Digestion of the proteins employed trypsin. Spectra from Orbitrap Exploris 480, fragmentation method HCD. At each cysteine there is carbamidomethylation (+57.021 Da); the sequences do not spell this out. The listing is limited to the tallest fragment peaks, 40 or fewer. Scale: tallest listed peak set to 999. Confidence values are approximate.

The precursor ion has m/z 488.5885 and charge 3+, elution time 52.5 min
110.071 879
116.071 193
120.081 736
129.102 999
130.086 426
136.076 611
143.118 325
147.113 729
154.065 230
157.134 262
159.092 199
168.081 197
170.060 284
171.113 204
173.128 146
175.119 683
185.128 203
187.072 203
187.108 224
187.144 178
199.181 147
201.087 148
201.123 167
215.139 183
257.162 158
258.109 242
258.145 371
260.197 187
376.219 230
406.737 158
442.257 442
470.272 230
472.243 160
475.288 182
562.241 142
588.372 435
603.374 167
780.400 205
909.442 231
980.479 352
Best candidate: LGEALAESFRDQK (90%)
Molecular formula: C63H102N18O22
Monoisotopic mass: 1462.7416 Da
Matched intensity: 40%
Cleavages seen: 5 of 12
Neutral mass: 1462.744 Da
Fragment matches: F immonium at 120.081; y1-H2O at 129.102; y1-NH3 at 130.086; a2 at 143.118; y1 at 147.113; b2 at 171.113; y2-H2O at 257.162; int. GEA at 258.109; y2-NH3 at 258.145; y6 at 780.400; y7 at 909.442; y8 at 980.479